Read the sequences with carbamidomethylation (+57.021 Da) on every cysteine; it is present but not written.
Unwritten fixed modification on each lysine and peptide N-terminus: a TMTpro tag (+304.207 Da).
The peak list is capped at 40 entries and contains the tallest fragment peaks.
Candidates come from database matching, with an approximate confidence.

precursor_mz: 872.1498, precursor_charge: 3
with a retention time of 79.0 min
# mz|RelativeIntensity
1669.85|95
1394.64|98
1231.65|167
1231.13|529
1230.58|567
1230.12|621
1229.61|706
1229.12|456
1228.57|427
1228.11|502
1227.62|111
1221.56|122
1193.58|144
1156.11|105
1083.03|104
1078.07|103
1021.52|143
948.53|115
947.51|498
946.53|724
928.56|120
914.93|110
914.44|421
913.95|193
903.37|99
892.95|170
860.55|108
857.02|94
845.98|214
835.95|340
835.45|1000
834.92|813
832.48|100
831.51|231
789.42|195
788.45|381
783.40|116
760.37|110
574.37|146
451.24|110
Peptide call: GVLWADGKEFDSSYK, 0.99
Modifications: only the fixed ones; Chemical formula: C102[13C]21H187N21[15N]6O34; Calculated monoisotopic mass: 2613.4260 Da; Precursor error: +0.6 ppm; Share of listed intensity explained: 41%; Bond coverage: 9 of 14; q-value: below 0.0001; From protein: peptidylprolyl isomerase (KY5_1441c, A0A291Q428); Residues: 253-267; Protein's organism: Streptomyces formicae; Observed mass: 2613.428 Da
Ion assignments:
mz,ion
451.24,y1
574.37,b3
760.37,b4
783.40,b9^2
788.45,y4
789.42,y4 M+1
831.51,b5
832.48,b5 M+1
835.45,y9^2
892.95,y10^2
903.37,y5
914.44,b11^2
946.53,b6
947.51,b6 M+1
1021.52,y12^2
1078.07,y13^2
1083.03,b14^2

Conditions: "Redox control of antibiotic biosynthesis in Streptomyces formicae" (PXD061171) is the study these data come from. Biological source: Streptomyces formicae. The proteins were cleaved with trypsin. Fragmentation was carried out by CID, with Orbitrap Eclipse as the instrument. MS2 resolution: low (0.5 m/z tolerance).